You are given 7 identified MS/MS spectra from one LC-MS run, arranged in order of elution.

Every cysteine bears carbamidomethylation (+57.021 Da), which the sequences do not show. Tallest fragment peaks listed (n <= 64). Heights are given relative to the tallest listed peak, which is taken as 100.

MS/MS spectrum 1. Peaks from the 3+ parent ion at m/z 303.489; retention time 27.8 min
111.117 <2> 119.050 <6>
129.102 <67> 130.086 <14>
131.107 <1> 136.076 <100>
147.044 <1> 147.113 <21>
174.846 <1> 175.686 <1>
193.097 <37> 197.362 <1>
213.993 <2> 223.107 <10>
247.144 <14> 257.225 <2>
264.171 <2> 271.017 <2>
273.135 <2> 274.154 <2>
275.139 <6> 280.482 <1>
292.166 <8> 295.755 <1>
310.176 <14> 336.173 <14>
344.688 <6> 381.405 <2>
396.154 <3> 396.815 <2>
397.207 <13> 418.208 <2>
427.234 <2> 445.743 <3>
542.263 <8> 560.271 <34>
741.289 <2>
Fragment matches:
147.113	y(1) +K
310.176	y(2) +Y
397.207	y(3) +S
560.271	y(4) +Y
344.688	y(5)++ +K
129.102	y(1)-H2O
130.086	y(1)-NH3
292.166	y(2)-H2O
542.263	y(4)-H2O
336.173	y(5)-NH3++
193.097	a(2)
136.076	imm. Y
Peptide matches:
1. GYKYSYK	almost certain

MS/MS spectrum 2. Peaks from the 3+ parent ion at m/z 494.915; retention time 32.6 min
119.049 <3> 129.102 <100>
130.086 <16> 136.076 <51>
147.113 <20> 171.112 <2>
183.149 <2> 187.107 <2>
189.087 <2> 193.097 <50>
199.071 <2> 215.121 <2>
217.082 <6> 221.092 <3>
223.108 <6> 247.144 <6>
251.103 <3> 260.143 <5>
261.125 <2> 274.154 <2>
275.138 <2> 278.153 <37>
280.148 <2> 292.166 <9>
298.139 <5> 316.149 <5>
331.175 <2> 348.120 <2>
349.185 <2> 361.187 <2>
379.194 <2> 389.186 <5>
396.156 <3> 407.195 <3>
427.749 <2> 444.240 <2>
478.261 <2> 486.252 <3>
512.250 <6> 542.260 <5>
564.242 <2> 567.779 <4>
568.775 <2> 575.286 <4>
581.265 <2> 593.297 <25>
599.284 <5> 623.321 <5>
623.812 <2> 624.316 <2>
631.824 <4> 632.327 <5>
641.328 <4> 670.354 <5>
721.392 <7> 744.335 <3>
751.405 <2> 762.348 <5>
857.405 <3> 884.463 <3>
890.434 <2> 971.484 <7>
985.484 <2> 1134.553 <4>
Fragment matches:
147.113	y(1) +K
278.153	y(2) +M
407.195	y(3) +E
593.297	y(5) +VS
721.392	y(6) +K
884.463	y(7) +Y
971.484	y(8) +S
486.252	y(8)++
1134.553	y(9) +Y
567.779	y(9)++
631.824	y(10)++ +K
221.092	b(2) +GY
349.185	b(3) +K
512.250	b(4) +Y
599.284	b(5) +S
762.348	b(6) +Y
890.434	b(7) +K
129.102	y(1)-H2O
130.086	y(1)-NH3
260.143	y(2)-H2O
261.125	y(2)-NH3
389.186	y(3)-H2O
575.286	y(5)-H2O
623.321	y(10)-NH3++
331.175	b(3)-H2O
581.265	b(5)-H2O
744.335	b(6)-H2O
193.097	a(2)
187.107	internal VS
189.087	internal SE-CO
199.071	internal SE-H2O
217.082	internal SE
223.108	internal YS-CO
251.103	internal YS
292.166	internal YK
298.139	internal VSE-H2O
316.149	internal VSE
348.120	internal SEM
542.260	internal YKYS
136.076	imm. Y
632.327	y(10)++ 13C
Peptide matches:
1. GYKYSYKVSEMK	almost certain

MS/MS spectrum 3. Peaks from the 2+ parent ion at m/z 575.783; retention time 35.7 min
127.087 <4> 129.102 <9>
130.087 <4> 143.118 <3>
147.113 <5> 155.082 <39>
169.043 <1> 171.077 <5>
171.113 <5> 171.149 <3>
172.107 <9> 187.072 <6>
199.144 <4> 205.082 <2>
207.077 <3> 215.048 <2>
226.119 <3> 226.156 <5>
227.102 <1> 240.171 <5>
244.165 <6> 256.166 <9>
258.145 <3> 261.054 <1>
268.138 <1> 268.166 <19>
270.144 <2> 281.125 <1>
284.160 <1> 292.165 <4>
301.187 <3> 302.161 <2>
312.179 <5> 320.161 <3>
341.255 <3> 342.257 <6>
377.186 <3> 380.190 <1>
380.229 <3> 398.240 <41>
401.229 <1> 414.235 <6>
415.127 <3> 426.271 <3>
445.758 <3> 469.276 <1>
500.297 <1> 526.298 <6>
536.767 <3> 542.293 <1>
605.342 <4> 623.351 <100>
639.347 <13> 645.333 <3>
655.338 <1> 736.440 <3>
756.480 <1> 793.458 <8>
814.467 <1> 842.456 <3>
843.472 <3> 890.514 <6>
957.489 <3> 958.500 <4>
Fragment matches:
147.113	y(1) +K
244.165	y(2) +P
301.187	y(3) +G
398.240	y(4) +P
469.276	y(5) +A
526.298	y(6) +G
623.351	y(7) +P
312.179	y(7)++
736.440	y(8) +L
793.458	y(9) +G
890.514	y(10) +P
445.758	y(10)++
129.102	y(1)-H2O
130.087	y(1)-NH3
226.156	y(2)-H2O
284.160	y(3)-NH3
380.229	y(4)-H2O
127.087	internal PG-CO
143.118	internal GL-CO
155.082	internal PG
171.113	internal GL
226.119	internal PGA
268.166	internal PGL
380.190	internal PGAPG
Peptide matches:
1. (carb)-GCPGLPGAPGPK	highly likely

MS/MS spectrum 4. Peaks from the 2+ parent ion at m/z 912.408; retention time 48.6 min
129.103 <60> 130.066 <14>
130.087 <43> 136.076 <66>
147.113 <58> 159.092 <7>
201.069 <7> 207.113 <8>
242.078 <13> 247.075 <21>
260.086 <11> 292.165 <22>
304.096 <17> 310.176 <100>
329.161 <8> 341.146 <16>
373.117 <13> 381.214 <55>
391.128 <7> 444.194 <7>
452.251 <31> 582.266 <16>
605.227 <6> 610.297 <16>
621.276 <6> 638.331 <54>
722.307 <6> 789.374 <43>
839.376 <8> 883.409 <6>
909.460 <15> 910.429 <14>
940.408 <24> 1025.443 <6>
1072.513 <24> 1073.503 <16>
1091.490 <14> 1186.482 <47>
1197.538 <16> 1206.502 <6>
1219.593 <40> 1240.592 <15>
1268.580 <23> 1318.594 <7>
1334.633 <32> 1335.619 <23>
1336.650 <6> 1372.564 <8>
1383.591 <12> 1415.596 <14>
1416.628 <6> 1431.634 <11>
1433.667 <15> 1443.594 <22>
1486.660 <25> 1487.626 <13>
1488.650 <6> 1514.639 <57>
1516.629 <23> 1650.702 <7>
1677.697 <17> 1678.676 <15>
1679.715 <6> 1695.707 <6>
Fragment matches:
147.113	y(1) +K
310.176	y(2) +Y
381.214	y(3) +A
452.251	y(4) +A
638.331	y(5) +W
909.460	y(7) +RD
1072.513	y(8) +Y
1219.593	y(9) +F
610.297	y(9)++
1334.633	y(10) +D
1433.667	y(11) +V
789.374	y(13)++ +GS
247.075	b(2) +MD
304.096	b(3) +G
391.128	b(4) +S
605.227	b(6) +VD
1186.482	b(10)
1372.564	b(11) +W
1443.594	b(12) +A
722.307	b(12)++
1514.639	b(13) +A
1677.697	b(14) +Y
129.103	y(1)-H2O
130.087	y(1)-NH3
292.165	y(2)-H2O
373.117	b(4)-H2O
242.078	internal DGS-H2O
260.086	internal DGS
329.161	internal WAA
582.266	internal DFYR
621.276	internal YRDW
136.076	imm. Y
159.092	imm. W
Peptide matches:
1. MDGSVDFYRDWAAYK	almost certain

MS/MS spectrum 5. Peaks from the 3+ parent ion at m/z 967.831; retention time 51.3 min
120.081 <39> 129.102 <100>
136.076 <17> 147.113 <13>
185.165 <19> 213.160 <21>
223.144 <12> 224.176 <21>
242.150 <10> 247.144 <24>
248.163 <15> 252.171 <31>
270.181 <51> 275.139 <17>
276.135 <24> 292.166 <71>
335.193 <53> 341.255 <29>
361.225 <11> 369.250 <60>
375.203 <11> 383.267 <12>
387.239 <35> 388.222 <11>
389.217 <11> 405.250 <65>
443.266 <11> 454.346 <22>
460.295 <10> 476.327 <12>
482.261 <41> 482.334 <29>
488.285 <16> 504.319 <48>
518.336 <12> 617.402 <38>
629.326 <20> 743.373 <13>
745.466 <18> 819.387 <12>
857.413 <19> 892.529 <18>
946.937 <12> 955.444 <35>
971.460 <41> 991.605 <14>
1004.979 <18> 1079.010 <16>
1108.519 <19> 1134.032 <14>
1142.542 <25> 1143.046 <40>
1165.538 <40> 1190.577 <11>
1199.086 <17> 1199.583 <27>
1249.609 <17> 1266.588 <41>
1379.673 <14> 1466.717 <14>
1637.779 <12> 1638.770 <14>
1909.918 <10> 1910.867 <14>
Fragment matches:
147.113	y(1) +K
248.163	y(2) +T
335.193	y(3) +S
482.261	y(4) +F
629.326	y(5) +F
743.373	y(6) +N
857.413	y(7) +N
971.460	y(8) +N
1108.519	y(9) +H
1165.538	y(10) +G
1266.588	y(11) +T
1379.673	y(12) +L
1466.717	y(13) +S
1637.779	y(15) +GN
819.387	y(15)++
955.444	y(19)++
1004.979	y(20)++ +V
1142.542	y(23)++ +GAF
1199.086	y(24)++ +L
292.166	b(2) +YK
405.250	b(3) +L
504.319	b(4) +V
617.402	b(5) +L
745.466	b(7) +GA
892.529	b(8) +F
991.605	b(9) +V
129.102	y(1)-H2O
946.937	y(19)-NH3++
1134.032	y(23)-NH3++
1190.577	y(24)-NH3++
275.139	b(2)-NH3
387.239	b(3)-H2O
388.222	b(3)-NH3
476.327	a(4)
185.165	internal LV-CO
213.160	internal LV
242.150	internal LGA
247.144	internal FV
270.181	internal VLG
276.135	internal GAF
341.255	internal KLV
375.203	internal GAFV
383.267	internal LVLG
389.217	internal LGAF
120.081	imm. F
136.076	imm. Y
1143.046	y(23)++ 13C
1199.583	y(24)++ 13C
1638.770	y(15) 13C
Peptide matches:
1. YKLVLGAFVGGSAGNSLTGHNNNFFSTK via the M+1 peak	highly likely

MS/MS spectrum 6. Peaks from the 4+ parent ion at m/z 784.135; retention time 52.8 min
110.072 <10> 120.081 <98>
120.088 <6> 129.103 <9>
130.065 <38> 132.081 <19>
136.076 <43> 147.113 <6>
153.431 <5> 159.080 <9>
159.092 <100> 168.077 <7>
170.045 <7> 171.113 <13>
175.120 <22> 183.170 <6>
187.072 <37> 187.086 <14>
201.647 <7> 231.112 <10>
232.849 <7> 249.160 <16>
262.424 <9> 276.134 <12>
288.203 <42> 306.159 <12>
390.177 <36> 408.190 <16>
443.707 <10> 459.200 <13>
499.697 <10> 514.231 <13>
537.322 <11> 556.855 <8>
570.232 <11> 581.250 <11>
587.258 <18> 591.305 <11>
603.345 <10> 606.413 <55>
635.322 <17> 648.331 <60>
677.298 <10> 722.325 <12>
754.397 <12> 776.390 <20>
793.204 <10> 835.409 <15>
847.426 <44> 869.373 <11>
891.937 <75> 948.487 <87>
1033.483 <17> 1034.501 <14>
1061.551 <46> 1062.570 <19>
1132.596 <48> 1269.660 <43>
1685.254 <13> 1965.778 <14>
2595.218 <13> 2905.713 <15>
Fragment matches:
175.120	y(1) +R
288.203	y(2) +L
591.305	y(5) +SSE
648.331	y(6) +G
776.390	y(7) +Q
847.426	y(8) +A
948.487	y(9) +T
1061.551	y(10) +L
1132.596	y(11) +A
1269.660	y(12) +H
635.322	y(12)++
891.937	y(17)++
390.177	b(4)
168.077	b(2)-H2O
459.200	b(5)-H2O
587.258	b(6)-H2O
1033.483	b(10)-H2O
171.113	internal LG
187.072	internal GE
110.072	imm. H
120.081	imm. F
159.092	imm. W
Peptide matches:
1. QGFGSQLGEFWLGNDNIHALTAQGSSELR via the M+1 peak	highly likely

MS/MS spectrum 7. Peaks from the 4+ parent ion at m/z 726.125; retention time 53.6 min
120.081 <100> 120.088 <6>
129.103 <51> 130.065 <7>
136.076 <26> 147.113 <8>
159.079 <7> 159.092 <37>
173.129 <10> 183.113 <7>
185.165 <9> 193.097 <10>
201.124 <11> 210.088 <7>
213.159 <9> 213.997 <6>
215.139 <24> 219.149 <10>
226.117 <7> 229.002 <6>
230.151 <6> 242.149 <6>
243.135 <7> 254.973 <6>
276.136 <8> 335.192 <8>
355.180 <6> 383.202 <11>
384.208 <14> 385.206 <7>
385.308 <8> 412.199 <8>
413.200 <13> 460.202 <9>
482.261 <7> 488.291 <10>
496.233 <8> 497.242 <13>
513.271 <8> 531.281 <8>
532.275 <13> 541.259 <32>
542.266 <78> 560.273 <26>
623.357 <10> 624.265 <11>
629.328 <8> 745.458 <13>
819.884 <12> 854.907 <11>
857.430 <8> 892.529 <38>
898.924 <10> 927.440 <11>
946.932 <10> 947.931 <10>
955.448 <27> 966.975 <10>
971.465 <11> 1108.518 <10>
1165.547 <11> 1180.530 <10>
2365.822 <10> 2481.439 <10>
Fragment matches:
147.113	y(1) +K
335.192	y(3) +ST
482.261	y(4) +F
629.328	y(5) +F
857.430	y(7) +NN
971.465	y(8) +N
1108.518	y(9) +H
1165.547	y(10) +G
854.907	y(16)++
955.448	y(19)++ +GGS
745.458	b(7)
892.529	b(8) +F
129.103	y(1)-H2O
230.151	y(2)-H2O
159.092	y(3)-H2O++
946.932	y(19)-NH3++
623.357	b(13)-H2O++
242.149	internal LGA
276.136	internal GAF
120.081	imm. F
136.076	imm. Y
Peptide matches:
1. YKLVLGAFVGGSAGNSLTGHNNNFFSTK via the M+1 peak	highly likely

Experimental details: Organism(s): Homo sapiens. Protease for the digest: trypsin. The fragments were produced by HCD.